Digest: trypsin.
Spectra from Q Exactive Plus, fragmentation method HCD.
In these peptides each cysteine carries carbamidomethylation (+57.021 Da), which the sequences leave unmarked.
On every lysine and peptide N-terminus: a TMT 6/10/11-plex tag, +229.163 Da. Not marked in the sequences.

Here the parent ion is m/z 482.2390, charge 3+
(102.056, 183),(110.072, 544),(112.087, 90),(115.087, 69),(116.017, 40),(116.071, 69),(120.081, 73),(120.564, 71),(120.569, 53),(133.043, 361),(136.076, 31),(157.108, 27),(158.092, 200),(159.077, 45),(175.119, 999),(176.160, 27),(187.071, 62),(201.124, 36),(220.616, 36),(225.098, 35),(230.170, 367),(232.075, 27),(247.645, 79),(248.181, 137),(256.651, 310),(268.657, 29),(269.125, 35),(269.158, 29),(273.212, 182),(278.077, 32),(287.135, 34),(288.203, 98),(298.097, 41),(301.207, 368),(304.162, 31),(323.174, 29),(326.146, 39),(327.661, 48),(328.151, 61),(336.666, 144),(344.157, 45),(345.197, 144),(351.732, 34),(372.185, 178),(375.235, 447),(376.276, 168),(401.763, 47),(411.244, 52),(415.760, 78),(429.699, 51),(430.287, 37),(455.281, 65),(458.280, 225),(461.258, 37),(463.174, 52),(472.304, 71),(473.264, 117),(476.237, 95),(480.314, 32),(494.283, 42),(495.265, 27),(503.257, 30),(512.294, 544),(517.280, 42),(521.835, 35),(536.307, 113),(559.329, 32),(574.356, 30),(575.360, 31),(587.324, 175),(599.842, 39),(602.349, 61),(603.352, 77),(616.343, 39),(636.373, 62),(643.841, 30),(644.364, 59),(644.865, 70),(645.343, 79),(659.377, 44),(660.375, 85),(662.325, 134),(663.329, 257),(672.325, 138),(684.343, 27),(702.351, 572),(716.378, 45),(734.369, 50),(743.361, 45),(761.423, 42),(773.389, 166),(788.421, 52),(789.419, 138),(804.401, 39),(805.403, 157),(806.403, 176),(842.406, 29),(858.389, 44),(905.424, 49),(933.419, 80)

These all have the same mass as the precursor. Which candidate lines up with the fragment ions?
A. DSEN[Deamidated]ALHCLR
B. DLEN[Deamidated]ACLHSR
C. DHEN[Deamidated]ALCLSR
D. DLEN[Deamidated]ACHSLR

Result: D, DLEN[Deamidated]ACHSLR. Matched b and y fragment ions: 3 for A, 15 for B, 3 for C and 17 for D.

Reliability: 99%
Marked peaks: y1 = 175.119, y2 = 288.203, y3 = 375.235, y4 = 512.294, y4++ = 256.651, y5 = 672.325, y5++ = 336.666, y6 = 743.361, y6++ = 372.185, y7 = 858.389, y7++ = 429.699, b1 = 345.197, b2 = 458.280, b3 = 587.324, b4 = 702.351, b5 = 773.389, b6 = 933.419, y1-H2O = 157.108, y1-NH3 = 158.092, y4-H2O = 494.283, y4-NH3 = 495.265, y4-H2O++ = 247.645, y5-H2O++ = 327.661, y5-NH3++ = 328.151, b4-H2O = 684.343, a2 = 430.287, a3 = 559.329, a6 = 905.424, parent-H2O+++ = 476.237, int. N[Deamidated]A-CO = 159.077, int. N[Deamidated]A = 187.071, int. SL = 201.124, int. HS = 225.098, int. AC = 232.075, int. CH = 298.097, Imm-E = 102.056, Imm-H = 110.072, Imm-R-NH3 = 112.087, Imm-C(cam) = 133.043, whole tag = 230.170